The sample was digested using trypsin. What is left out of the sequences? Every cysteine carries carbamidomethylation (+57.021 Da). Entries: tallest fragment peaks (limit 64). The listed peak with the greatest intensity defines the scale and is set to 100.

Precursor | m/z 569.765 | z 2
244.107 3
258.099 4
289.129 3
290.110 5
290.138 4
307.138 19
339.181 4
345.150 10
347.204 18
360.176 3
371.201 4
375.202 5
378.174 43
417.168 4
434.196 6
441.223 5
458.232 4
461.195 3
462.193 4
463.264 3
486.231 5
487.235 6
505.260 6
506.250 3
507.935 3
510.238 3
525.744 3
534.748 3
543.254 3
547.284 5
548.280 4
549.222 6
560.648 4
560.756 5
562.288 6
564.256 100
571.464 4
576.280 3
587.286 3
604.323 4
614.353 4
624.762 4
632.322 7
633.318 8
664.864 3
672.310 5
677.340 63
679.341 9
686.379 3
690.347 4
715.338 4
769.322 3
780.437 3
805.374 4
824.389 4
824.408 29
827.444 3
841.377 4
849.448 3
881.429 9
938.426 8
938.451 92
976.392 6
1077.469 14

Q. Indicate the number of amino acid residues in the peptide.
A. The peptide has 10 residues.

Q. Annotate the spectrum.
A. 564.256 y4, 938.451 y8, 677.340 y5, 378.174 y3, 824.408 y6, 307.138 y2, 881.429 y7, 441.223 y7^2, 375.202 int. GGFI, 290.110 y2-NH3, 560.756 precursor-H2O^2, 462.193 b5, 339.181 y5^2, 289.129 y2-H2O, 525.744 y9-NH3^2

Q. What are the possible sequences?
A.
1. AEGGFIWACK (very high, 99%)

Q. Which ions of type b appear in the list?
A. b5.

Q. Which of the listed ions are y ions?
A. y2, y3, y4, y5, y6, y7 and y8.